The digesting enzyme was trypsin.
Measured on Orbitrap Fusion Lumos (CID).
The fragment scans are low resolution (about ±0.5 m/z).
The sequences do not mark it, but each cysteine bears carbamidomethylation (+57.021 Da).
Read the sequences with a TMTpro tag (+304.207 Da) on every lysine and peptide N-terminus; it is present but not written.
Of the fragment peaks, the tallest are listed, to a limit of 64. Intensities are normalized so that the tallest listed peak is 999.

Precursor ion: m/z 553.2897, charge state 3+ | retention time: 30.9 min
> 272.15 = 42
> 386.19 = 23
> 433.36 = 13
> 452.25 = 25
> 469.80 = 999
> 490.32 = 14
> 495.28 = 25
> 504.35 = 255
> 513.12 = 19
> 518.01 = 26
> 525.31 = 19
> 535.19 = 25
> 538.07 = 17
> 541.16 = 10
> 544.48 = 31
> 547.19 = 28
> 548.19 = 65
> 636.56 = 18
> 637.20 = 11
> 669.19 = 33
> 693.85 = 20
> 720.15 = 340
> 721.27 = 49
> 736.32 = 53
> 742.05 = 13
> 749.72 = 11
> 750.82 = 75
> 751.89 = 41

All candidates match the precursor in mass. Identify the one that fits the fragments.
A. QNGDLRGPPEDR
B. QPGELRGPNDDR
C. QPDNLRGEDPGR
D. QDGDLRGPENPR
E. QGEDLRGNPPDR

Choice D, QDGDLRGPENPR. Matched b and y ions stand at 4 for A, 2 for B, 2 for C, 11 for D and 4 for E.

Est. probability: 0.99
Matched peaks: y_2+ at 272.15; y_3+ at 386.19; y_8++ at 469.80; b_6++ at 495.28; b_2+ at 548.19; y_6+ at 669.19; b_10++ at 693.85; b_4+ at 720.15; b_4+ iso1 at 721.27